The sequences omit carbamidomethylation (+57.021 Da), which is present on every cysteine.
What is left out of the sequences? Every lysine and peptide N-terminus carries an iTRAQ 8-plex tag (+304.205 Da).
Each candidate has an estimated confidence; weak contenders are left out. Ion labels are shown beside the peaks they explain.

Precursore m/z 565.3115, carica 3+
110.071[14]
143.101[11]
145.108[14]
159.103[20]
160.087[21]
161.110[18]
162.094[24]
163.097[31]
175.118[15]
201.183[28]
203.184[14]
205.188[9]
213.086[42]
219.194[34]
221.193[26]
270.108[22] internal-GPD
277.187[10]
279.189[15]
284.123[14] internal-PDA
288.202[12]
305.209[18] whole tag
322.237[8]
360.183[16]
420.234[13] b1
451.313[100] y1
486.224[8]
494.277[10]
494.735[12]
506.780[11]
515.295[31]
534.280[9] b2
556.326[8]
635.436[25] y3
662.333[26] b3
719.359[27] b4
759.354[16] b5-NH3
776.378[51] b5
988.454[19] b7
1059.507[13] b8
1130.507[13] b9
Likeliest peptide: DNQGGPDAAIK [0.99]
Chemical formula: C58[13C]14H120N20[15N]2O24 | Intensity explained: 44% | Precursor neutral mass: 1692.913 Da | Order taken from the database: P6-D7

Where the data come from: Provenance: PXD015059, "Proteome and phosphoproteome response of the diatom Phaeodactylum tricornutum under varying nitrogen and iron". The sample was taken from Phaeodactylum tricornutum. The instrument in this experiment was LTQ Orbitrap Velos.